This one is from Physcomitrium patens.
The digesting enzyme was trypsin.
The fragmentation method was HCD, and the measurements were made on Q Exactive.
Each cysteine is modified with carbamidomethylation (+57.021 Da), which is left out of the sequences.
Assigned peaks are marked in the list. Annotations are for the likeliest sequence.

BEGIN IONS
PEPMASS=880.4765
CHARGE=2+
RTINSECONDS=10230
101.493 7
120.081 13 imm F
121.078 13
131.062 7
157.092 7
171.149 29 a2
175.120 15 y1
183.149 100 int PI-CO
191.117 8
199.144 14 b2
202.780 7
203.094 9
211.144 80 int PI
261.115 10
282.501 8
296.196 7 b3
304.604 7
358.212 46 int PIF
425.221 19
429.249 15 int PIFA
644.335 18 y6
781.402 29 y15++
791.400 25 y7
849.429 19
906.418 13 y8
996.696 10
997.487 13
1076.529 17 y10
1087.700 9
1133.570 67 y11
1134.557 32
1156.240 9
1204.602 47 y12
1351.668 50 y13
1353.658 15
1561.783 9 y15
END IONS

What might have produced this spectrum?
VVPIFAGGLDFSGPVER
Probability correct: 0.99